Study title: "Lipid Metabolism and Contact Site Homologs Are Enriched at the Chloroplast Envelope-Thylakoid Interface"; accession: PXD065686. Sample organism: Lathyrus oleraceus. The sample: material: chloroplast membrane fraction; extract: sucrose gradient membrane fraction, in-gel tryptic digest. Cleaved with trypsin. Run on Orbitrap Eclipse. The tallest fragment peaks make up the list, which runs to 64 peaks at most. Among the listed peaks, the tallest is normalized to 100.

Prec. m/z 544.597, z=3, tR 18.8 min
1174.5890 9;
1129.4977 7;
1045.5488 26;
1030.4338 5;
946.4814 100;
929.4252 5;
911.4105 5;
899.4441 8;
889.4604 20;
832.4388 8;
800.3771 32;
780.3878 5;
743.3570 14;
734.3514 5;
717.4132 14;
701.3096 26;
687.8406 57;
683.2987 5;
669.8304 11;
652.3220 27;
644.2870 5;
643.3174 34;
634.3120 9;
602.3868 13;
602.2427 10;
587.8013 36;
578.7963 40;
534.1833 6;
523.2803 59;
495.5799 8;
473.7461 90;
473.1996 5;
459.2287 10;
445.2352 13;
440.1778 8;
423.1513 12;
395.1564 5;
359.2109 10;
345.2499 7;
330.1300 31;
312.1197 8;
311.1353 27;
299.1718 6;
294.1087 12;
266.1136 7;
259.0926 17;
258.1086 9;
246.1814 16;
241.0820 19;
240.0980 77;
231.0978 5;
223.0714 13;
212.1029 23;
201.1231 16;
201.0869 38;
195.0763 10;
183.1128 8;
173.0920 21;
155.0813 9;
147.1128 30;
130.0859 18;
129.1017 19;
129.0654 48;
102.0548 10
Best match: EQAEEVGGDDKEVVK - 0.99
Modified residues: none | Elemental formula: C67H110N18O29 | Monoisotopic mass: 1630.7686 Da | Protein: Magnesium-protoporphyrin IX methyltransferase C-terminal domain-containing protein (KIW84_071032, A0A9D4VH96) | Taxon: Pisum sativum | Precursor neutral mass: 1630.769 Da
Fragment matches:
1174.5890 9 "y(11)";
1129.4977 7 "unassigned";
1045.5488 26 "y(10)";
1030.4338 5 "unassigned";
946.4814 100 "y(9)";
929.4252 5 "unassigned";
911.4105 5 "unassigned";
899.4441 8 "unassigned";
889.4604 20 "y(8)";
832.4388 8 "y(7)";
800.3771 32 "unassigned";
780.3878 5 "unassigned";
743.3570 14 "y(14)-17^2+";
734.3514 5 "unassigned";
717.4132 14 "y(6)";
701.3096 26 "unassigned";
687.8406 57 "y(13)^2+";
683.2987 5 "unassigned";
669.8304 11 "unassigned";
652.3220 27 "y(12)^2+";
644.2870 5 "unassigned";
643.3174 34 "y(12)-18^2+";
634.3120 9 "unassigned";
602.3868 13 "y(5)";
602.2427 10 "unassigned";
587.8013 36 "y(11)^2+";
578.7963 40 "y(11)-18^2+";
534.1833 6 "unassigned";
523.2803 59 "y(10)^2+";
495.5799 8 "unassigned";
473.7461 90 "y(9)^2+";
473.1996 5 "unassigned";
459.2287 10 "unassigned";
445.2352 13 "y(8)^2+";
440.1778 8 "b(4)-18";
423.1513 12 "unassigned";
395.1564 5 "unassigned";
359.2109 10 "y(6)^2+";
345.2499 7 "y(3)";
330.1300 31 "int(AEE)";
312.1197 8 "b(3)-17";
311.1353 27 "b(3)-18";
299.1718 6 "unassigned";
294.1087 12 "unassigned";
266.1136 7 "unassigned";
259.0926 17 "int(EE)";
258.1086 9 "b(2)";
246.1814 16 "y(2)";
241.0820 19 "b(2)-17";
240.0980 77 "b(2)-18";
231.0978 5 "int(EE-28)";
223.0714 13 "unassigned";
212.1029 23 "unassigned";
201.1231 16 "unassigned";
201.0869 38 "int(AE)";
195.0763 10 "unassigned";
183.1128 8 "unassigned";
173.0920 21 "int(AE-28)";
155.0813 9 "unassigned";
147.1128 30 "y(1)";
130.0859 18 "y(1)-17";
129.1017 19 "y(1)-18";
129.0654 48 "unassigned";
102.0548 10 "a(1)"